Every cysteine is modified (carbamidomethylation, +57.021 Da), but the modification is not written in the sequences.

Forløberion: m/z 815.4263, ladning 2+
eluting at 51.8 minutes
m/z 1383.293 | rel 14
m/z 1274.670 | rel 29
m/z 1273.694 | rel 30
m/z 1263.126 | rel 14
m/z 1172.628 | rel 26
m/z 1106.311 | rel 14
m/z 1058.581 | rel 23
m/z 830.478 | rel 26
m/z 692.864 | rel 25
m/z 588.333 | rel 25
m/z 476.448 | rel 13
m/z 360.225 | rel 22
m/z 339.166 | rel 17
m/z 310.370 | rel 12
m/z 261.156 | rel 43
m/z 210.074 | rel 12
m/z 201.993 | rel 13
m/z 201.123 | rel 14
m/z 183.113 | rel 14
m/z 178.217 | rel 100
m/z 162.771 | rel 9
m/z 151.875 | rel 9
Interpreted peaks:
ion	m/z
y2 +NK	261.156
y3 +V	360.225
y5 +EV	588.333
y6 +K[+114.0429]	830.478
y8 +DL	1058.581
y9 +N	1172.628
y10 +T	1273.694
y11-NH3++	692.864
b3-H2O	339.166
a2	201.123
Candidate: EVQTNDLK[+114.0429]EVVNK
How sure: 99%
Other possibilities: n/a
Molecular formula: C68H116N20O26; Intensity explained: 50%; Bond coverage: 7 of 12; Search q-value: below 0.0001; Organism: Homo sapiens; Precursor neutral mass: 1628.838 Da

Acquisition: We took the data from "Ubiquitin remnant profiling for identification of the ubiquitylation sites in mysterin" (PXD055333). Sample origin: Homo sapiens. The protein sample was treated with trypsin for digestion. MS/MS on Orbitrap Fusion Lumos, fragmentation by HCD.